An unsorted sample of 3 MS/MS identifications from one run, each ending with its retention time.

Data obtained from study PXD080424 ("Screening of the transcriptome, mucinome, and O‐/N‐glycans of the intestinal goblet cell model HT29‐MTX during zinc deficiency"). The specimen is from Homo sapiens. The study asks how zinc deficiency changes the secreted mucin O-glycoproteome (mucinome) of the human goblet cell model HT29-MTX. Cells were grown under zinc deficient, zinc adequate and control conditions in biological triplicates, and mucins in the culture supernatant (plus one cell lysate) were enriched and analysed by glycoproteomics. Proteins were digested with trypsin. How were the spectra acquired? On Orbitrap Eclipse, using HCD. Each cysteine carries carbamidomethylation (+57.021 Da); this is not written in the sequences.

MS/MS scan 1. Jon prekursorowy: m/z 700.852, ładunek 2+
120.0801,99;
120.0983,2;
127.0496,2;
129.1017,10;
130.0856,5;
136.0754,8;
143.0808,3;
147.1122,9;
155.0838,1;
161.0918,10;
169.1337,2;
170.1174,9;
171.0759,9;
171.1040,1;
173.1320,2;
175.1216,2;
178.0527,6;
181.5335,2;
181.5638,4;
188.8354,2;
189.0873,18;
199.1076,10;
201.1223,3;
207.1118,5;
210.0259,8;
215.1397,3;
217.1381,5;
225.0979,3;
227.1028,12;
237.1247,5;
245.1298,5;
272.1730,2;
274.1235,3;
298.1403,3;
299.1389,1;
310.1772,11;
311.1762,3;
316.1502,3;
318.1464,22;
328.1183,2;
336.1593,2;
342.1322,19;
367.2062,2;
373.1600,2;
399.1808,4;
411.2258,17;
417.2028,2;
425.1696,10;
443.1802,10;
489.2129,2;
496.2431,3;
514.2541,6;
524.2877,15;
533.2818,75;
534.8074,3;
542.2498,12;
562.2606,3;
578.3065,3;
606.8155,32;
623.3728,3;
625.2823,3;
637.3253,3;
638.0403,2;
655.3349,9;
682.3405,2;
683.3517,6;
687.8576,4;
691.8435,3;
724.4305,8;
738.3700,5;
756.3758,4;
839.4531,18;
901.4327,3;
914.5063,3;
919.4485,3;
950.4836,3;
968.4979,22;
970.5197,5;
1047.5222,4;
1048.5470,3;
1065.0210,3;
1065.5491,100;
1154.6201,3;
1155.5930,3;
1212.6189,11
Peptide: TSFPEDTVITYK - confident
Ion assignments:
147.1122 → y1
310.1772 → y2
411.2258 → y3
623.3728 → y5
724.4305 → y6
839.4531 → y7
968.4979 → y8
1065.5491 → y9
533.2818 → y9^2
1212.6189 → y10
606.8155 → y10^2
189.0873 → b2
336.1593 → b3
562.2606 → b5
129.1017 → y1-18
130.0856 → y1-17
950.4836 → y8-18
1047.5222 → y9-18
171.0759 → b2-18
318.1464 → b3-18
161.0918 → a2
691.8435 → precursor-18^2
199.1076 → internal-PE-28
201.1223 → internal-TV
215.1397 → internal-IT
227.1028 → internal-PE
245.1298 → internal-FP
298.1403 → internal-DTV-18
316.1502 → internal-DTV
342.1322 → internal-PED
443.1802 → internal-PEDT
542.2498 → internal-PEDTV
655.3349 → internal-PEDTVI
120.0801 → immonium F
136.0754 → immonium Y
Recorded at 48.3 min

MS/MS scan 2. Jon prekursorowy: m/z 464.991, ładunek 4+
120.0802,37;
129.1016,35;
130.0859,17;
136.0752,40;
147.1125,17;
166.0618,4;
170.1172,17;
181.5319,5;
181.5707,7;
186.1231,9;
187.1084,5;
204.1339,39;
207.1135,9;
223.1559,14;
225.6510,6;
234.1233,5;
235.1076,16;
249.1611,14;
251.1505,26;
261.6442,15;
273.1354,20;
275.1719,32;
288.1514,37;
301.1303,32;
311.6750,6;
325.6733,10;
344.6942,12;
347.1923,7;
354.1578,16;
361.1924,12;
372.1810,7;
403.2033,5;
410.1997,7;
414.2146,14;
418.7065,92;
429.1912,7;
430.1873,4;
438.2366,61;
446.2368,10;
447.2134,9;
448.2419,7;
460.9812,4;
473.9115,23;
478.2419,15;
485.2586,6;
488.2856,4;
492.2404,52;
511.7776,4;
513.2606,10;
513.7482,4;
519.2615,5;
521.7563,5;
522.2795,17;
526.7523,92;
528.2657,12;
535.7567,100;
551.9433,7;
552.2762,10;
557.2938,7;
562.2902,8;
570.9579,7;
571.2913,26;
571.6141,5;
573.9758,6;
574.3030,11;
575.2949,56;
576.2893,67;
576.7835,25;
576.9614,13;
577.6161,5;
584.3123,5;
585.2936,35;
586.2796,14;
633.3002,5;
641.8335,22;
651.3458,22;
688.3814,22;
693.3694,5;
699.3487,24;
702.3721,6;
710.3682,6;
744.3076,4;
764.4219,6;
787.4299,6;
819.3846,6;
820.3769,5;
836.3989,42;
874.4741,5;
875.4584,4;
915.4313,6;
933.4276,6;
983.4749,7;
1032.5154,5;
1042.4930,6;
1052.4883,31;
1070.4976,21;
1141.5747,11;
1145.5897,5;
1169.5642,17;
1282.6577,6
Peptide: HLRDQADFSVLHYAGK - confident
Ion assignments:
147.1125 → y1
204.1339 → y2
275.1719 → y3
438.2366 → y4
575.2949 → y5
288.1514 → y5^2
688.3814 → y6
344.6942 → y6^2
874.4741 → y8
251.1505 → b2
522.2795 → b4
261.6442 → b4^2
325.6733 → b5^2
361.1924 → b6^2
836.3989 → b7
418.7065 → b7^2
983.4749 → b8
492.2404 → b8^2
1070.4976 → b9
535.7567 → b9^2
1169.5642 → b10
585.2936 → b10^2
1282.6577 → b11
641.8335 → b11^2
710.3682 → b12^2
473.9115 → b12^3
528.2657 → b13^3
551.9433 → b14^3
570.9579 → b15^3
129.1016 → y1-18
130.0859 → y1-17
186.1231 → y2-18
187.1084 → y2-17
819.3846 → b7-17
1052.4883 → b9-18
526.7523 → b9-18^2
576.2893 → b10-18^2
576.7835 → b10-17^2
223.1559 → a2
1141.5747 → a10
207.1135 → internal-FS-28
235.1076 → internal-FS
273.1354 → internal-HY-28
301.1303 → internal-HY
414.2146 → internal-LHY
429.1912 → internal-HYAG
120.0802 → immonium F
136.0752 → immonium Y
552.2762 → b14^3 M+1
Recorded at 40.8 min

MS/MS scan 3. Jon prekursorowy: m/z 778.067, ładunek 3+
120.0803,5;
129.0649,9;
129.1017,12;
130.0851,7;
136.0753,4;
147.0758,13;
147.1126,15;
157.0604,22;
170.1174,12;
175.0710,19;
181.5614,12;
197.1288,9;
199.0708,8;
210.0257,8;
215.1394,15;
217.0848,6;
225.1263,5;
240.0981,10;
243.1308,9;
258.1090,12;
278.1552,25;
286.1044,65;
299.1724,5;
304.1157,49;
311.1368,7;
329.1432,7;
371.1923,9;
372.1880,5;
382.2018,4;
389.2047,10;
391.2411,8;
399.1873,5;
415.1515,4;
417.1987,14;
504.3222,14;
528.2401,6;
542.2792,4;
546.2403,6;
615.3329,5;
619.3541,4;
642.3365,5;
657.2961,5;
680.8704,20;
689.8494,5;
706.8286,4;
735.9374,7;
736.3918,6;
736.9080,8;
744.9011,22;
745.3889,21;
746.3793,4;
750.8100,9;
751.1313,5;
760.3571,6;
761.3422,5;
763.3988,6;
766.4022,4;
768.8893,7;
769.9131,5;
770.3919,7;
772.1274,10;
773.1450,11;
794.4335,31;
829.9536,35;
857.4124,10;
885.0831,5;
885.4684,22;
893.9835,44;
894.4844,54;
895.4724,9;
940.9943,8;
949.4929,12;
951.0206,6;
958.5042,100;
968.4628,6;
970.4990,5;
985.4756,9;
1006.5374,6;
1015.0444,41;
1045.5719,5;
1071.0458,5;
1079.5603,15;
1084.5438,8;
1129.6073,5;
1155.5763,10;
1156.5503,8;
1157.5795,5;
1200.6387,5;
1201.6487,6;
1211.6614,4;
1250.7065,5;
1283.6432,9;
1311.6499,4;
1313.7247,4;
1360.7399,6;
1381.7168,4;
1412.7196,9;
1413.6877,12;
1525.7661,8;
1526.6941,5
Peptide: SSEIEQAVQSLDRNGVDLLMK - confident
Ion assignments:
147.1126 → y1
278.1552 → y2
391.2411 → y3
504.3222 → y4
619.3541 → y5
1045.5719 → y9
1360.7399 → y12
680.8704 → y12^2
744.9011 → y13^2
794.4335 → y14^2
829.9536 → y15^2
893.9835 → y16^2
958.5042 → y17^2
1015.0444 → y18^2
1079.5603 → y19^2
175.0710 → b2
304.1157 → b3
417.1987 → b4
546.2403 → b5
857.4124 → b16^2
129.1017 → y1-18
130.0851 → y1-17
736.3918 → y13-17^2
885.4684 → y16-17^2
949.4929 → y17-18^2
1006.5374 → y18-17^2
1071.0458 → y19-17^2
157.0604 → b2-18
286.1044 → b3-18
399.1873 → b4-18
528.2401 → b5-18
1155.5763 → b11-17
770.3919 → b14-18^2
1084.5438 → b20-18^2
147.0758 → a2
389.2047 → a4
199.0708 → internal-SE-18
217.0848 → internal-SE
240.0981 → internal-EQ-18
258.1090 → internal-EQ
299.1724 → internal-QAV
371.1923 → internal-IEQ
894.4844 → y16^2 M+1
Recorded at 68.7 min